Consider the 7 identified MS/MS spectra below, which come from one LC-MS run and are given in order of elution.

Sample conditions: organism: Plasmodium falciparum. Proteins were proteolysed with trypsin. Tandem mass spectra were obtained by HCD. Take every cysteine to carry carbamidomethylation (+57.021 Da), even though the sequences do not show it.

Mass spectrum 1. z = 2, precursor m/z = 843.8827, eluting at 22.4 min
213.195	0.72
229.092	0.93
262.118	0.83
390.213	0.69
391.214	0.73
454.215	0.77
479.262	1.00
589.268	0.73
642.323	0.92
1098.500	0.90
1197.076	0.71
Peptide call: FNNNVNNNNYGFQK [good, 90%]
Elemental formula: C73H103N23O24
Theoretical neutral mass: 1685.7546 Da
Share of listed intensity explained: 59%
Bond coverage: 4 of 13
Observed mass: 1685.751 Da
Order not fixed by the main ion series: F1-N2, N3-V5, G11-K14
Peaks accounted for:
479.26	y4
229.09	int. NN
642.32	y5
1098.50	y9
262.12	b2
589.27	b5

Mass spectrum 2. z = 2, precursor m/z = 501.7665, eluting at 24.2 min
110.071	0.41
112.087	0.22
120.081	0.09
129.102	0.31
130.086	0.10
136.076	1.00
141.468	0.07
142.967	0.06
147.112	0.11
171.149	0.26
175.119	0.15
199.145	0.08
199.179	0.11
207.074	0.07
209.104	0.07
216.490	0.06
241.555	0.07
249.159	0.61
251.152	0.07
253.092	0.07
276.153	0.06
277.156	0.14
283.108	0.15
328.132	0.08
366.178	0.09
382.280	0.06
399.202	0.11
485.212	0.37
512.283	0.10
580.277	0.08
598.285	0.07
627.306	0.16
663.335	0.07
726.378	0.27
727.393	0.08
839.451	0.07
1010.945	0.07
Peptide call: YLVDLHDK [firm, 99%]
Elemental formula: C46H71N11O14
Theoretical neutral mass: 1001.5182 Da
Share of listed intensity explained: 60%
Bond coverage: 6 of 7
Observed mass: 1001.518 Da
Order not fixed by the main ion series: H6-D7
Peaks accounted for:
136.08	Imm-Y
249.16	a2
110.07	Imm-H
129.10	y1-H2O
726.38	y6
627.31	y5
277.16	b2
399.20	y3
147.11	y1
512.28	y4
130.09	y1-NH3
366.18	int. DLH
253.09	int. HD
839.45	y7
251.15	int. LH

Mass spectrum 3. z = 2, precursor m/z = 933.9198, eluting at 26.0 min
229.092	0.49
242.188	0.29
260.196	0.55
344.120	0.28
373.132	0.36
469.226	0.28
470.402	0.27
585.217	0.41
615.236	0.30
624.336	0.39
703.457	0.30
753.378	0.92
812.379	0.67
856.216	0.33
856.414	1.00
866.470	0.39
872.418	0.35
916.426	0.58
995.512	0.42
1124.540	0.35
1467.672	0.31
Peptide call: GDINNDNEEIENSYIK [good, 90%]
Elemental formula: C77H119N21O33
Theoretical neutral mass: 1865.8279 Da
Share of listed intensity explained: 46%
Bond coverage: 7 of 15
Observed mass: 1865.825 Da
Order not fixed by the main ion series: G1-N4, N5-N7, N12-Y14, I15-K16
Peaks accounted for:
753.38	y6
260.20	y2
995.51	y8
624.34	y5
866.47	y7
373.13	int. NEE
1124.54	y9
1467.67	y12
242.19	y2-H2O
344.12	int. NND

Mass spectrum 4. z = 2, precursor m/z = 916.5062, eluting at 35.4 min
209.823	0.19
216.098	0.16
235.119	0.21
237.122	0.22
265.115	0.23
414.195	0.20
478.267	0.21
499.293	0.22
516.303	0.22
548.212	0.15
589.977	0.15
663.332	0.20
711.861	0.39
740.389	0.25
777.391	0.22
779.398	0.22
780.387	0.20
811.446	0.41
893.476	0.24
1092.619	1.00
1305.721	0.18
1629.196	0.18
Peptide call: TPTNINVPIAPHVSLMK [good, 90%]
Elemental formula: C82H138N22O23S
Theoretical neutral mass: 1831.0026 Da
Share of listed intensity explained: 40%
Bond coverage: 5 of 16
Observed mass: 1830.998 Da
Order not fixed by the main ion series: T1-N4, N6-V7, P8-A10, P11-V13, S14-K17
Peaks accounted for:
1092.62	y10
811.45	y7
740.39	b7
478.27	y4
414.20	b4
1305.72	y12

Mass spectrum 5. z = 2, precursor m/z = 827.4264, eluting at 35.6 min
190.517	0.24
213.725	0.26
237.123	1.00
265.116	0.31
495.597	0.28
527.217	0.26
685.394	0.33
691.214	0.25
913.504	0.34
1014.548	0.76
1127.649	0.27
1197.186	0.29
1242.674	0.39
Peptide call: TYFDITIDDKPLGR [good, 90%]
Elemental formula: C75H116N18O24
Theoretical neutral mass: 1652.8410 Da
Share of listed intensity explained: 73%
Bond coverage: 6 of 13
Observed mass: 1652.838 Da
Order not fixed by the main ion series: T1-Y2, I7-D8, D9-R14
Peaks accounted for:
237.12	a2
1014.55	y9
1242.67	y11
913.50	y8
685.39	y6
265.12	b2
1127.65	y10
527.22	b4

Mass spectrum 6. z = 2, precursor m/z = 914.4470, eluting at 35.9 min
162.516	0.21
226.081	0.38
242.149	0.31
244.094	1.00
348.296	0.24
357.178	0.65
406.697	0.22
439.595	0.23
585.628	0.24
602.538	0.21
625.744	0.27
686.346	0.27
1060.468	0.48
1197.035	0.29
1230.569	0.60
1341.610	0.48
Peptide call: ENIIQAVYNNSTGNYK [good, 90%]
Elemental formula: C79H122N22O28
Theoretical neutral mass: 1826.8799 Da
Share of listed intensity explained: 64%
Bond coverage: 4 of 15
Observed mass: 1826.879 Da
Order not fixed by the main ion series: E1-N2, I4-Q5, A6-V7, Y8-K16
Peaks accounted for:
244.09	b2
357.18	b3
1230.57	y11
1060.47	y9
1341.61	y12-NH3
226.08	b2-H2O
242.15	int. IQ

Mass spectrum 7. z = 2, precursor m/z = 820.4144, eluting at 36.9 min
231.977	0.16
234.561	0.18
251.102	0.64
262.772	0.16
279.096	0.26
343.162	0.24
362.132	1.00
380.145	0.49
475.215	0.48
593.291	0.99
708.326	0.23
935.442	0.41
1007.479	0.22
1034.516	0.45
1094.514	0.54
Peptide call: DYTLIVVQDPYADK [good, 90%]
Elemental formula: C75H114N16O25
Theoretical neutral mass: 1638.8141 Da
Share of listed intensity explained: 80%
Bond coverage: 6 of 13
Observed mass: 1638.814 Da
Order not fixed by the main ion series: D1-Y2, V7-Q8, P10-K14
Peaks accounted for:
362.13	b3-H2O
593.29	y5
251.10	a2
380.15	b3
475.22	b4-H2O
1034.52	y9
935.44	y8
279.10	b2
343.16	int. VQD
708.33	y6